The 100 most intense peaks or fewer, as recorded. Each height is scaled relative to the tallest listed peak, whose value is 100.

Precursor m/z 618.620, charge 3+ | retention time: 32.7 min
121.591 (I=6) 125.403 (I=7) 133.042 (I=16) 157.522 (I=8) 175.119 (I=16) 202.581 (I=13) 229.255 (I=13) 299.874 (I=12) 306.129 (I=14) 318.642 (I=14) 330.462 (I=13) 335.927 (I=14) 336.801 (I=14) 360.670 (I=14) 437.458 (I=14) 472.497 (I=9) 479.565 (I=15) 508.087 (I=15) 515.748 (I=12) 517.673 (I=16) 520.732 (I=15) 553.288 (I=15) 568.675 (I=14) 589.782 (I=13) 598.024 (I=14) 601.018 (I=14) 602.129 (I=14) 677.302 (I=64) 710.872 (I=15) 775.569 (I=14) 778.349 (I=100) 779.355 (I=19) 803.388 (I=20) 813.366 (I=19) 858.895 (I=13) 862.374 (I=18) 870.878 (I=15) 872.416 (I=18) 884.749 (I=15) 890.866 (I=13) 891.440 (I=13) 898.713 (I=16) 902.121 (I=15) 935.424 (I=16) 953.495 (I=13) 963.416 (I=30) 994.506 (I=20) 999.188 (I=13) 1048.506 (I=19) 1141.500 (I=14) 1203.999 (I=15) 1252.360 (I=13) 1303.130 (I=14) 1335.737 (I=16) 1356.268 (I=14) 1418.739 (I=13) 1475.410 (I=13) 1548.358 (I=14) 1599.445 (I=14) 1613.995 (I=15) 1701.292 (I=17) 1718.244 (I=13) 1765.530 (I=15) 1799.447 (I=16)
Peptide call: LDSRTETC(+57.02)ITNC(+57.02)VER [0.70]; else IDSRTETC(+57.02)ITNC(+57.02)VER [0.30]
Peaks accounted for (first sequence): 133.042: C(cam) immonium; 175.119: y1; 677.302: y5; 778.349: y6; 779.355: y6 isotope; 803.388: b7; 813.366: y13^2+; 862.374: y14-17^2+; 870.878: y14^2+; 891.440: y7; 935.424: a8; 963.416: b8

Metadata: Enzyme used for proteolysis: trypsin. Mass spectrometer used: Orbitrap Fusion.